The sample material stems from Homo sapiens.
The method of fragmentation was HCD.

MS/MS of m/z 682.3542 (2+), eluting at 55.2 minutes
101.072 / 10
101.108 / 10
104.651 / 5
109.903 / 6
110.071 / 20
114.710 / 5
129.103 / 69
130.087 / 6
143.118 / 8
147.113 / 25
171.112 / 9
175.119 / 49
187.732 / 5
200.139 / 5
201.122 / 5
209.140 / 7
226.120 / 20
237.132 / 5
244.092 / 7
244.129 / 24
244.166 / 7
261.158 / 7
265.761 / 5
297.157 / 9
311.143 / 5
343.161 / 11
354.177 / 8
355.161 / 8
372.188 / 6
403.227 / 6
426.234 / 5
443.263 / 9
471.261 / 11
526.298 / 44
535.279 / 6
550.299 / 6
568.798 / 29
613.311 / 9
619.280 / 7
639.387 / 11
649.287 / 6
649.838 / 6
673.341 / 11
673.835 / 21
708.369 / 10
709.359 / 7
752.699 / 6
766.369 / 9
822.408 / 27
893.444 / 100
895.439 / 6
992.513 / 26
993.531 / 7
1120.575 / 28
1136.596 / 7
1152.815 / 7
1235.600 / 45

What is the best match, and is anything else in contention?
KDQVANSAFVER (prob. 99%)

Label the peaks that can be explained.
893.44 (y8) | 175.12 (y1) | 1235.60 (y11) | 1120.58 (y10) | 822.41 (y7) | 992.51 (y9) | 244.13 (b2) | 673.84 (prec-NH3++) | 226.12 (b2-H2O) | 343.16 (internal DQV) | 673.34 (prec-H2O++) | 471.26 (b4) | 708.37 (y6) | 101.11 (a1) | 101.07 (imm(Q)) | 443.26 (a4) | 171.11 (internal VA) | 355.16 (b3-NH3) | 143.12 (internal VA-CO) | 354.18 (b3-H2O) | 244.09 (internal DQ) | 550.30 (y4) | 403.23 (y3) | 372.19 (b3)

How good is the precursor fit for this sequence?
The error is +3.4 ppm relative to the theoretical m/z of 682.3519.